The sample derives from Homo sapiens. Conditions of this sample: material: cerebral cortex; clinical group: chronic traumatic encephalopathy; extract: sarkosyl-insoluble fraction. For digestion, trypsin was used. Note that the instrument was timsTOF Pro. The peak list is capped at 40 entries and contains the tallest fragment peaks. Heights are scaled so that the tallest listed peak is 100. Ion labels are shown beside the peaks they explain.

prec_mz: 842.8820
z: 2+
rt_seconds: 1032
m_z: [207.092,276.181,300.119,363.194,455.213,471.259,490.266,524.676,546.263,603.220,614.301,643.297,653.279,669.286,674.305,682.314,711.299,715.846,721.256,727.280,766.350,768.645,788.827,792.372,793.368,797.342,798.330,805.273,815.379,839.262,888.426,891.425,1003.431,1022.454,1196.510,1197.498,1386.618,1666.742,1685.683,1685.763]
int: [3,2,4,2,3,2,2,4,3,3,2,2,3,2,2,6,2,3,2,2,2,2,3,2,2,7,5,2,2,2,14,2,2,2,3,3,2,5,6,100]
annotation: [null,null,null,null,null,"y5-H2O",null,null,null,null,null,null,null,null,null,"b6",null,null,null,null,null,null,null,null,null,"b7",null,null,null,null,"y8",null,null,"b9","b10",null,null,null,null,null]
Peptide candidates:
- HSQTIDDPQC[Propionamide]PSGTK | fairly confident, 90%
Formula: C68H109N21O27S
Explained intensity: 15%
Bond coverage: 4 of 14
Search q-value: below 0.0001
From protein: Collagen alpha-1(IV) chain (COL4A1, P02462)
Position in protein: 1451-1465
Taxon: Homo sapiens
Residues the ladder does not order: H1-D6, P8-Q9, P11-K15